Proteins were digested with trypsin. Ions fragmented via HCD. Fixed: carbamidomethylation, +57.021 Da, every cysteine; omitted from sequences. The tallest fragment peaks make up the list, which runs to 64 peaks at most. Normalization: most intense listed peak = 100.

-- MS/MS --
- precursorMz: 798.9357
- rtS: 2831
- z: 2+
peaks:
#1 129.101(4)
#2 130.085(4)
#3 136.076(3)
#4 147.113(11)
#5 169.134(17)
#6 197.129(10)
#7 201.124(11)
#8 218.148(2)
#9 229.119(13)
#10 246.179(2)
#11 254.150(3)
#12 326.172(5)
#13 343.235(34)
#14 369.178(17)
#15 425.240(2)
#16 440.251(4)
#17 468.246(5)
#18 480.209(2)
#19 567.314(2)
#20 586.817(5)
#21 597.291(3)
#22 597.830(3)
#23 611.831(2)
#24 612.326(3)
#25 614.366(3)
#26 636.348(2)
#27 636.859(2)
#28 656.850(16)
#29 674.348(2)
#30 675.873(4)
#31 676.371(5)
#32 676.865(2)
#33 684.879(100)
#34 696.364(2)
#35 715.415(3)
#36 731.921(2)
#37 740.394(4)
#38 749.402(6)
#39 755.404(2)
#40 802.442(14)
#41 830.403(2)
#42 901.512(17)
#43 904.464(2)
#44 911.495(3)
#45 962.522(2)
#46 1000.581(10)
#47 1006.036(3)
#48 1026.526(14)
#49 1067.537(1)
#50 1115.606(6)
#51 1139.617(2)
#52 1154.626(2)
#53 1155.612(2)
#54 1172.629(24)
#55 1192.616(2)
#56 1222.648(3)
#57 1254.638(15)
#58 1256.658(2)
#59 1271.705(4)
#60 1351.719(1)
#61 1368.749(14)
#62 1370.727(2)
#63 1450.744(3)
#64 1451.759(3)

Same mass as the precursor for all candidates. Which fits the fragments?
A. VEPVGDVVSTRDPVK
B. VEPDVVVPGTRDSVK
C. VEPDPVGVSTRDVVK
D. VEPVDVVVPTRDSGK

A = VEPVGDVVSTRDPVK. b and y ion matches: 24 for A, 10 for B, 10 for C and 12 for D.

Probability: 99%
What each peak is:
147.113  y1
246.179  y2
343.235  y3
614.366  y5
715.415  y6
802.442  y7
901.512  y8
1000.581  y9
1115.606  y10
1172.629  y11
586.817  y11 2+
1271.705  y12
636.348  y12 2+
1368.749  y13
684.879  y13 2+
749.402  y14 2+
229.119  b2
326.172  b3
425.240  b4
597.291  b6
696.364  b7
1139.617  b11
1254.638  b12
1450.744  b14
129.101  y1-H2O
130.085  y1-NH3
440.251  y4-H2O
1154.626  y11-H2O
1155.612  y11-NH3
1351.719  y13-NH3
675.873  y13-H2O 2+
676.371  y13-NH3 2+
740.394  y14-H2O 2+
201.124  a2
169.134  int. PV-CO
197.129  int. PV
254.150  int. PVG
369.178  int. PVGD
468.246  int. PVGDV
567.314  int. PVGDVV
1451.759  b14 iso1